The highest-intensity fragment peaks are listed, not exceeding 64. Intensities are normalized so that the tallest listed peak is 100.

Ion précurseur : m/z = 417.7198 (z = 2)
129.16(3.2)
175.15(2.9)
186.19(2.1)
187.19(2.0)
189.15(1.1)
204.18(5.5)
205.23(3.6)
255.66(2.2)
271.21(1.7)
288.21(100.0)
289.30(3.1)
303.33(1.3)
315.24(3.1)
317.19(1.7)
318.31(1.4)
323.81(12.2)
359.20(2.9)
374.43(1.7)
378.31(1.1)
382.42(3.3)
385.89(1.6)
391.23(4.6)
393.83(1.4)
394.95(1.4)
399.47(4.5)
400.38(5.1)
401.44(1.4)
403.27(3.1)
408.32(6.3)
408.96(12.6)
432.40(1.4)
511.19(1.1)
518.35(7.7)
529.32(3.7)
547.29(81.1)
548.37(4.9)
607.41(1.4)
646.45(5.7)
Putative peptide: STKDDLR 0.99
Mods: none | Formula: C33H59N11O14 | Error: +0.9 ppm | Bonds covered: 5 of 6 | Observed mass: 833.425 Da | Peptide ends: one end was not made by the enzyme
Fragment ions: y(1) (175.15); y(2) (288.21); y(3) (403.27); y(4) (518.35); y(5) (646.45); y(5)++ (323.81); b(5) (547.29); b(5)-H2O (529.32); p-H2O++ (408.96); b(5) 13C (548.37)

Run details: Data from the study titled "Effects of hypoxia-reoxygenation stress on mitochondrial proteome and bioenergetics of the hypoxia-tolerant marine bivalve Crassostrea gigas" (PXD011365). The sample was obtained from Magallana gigas. Sample details: material: gill mitochondria. The enzyme used for digestion was trypsin. Ion dissociation was performed by CID. Fragment masses are of low resolution, good to about 0.5 m/z.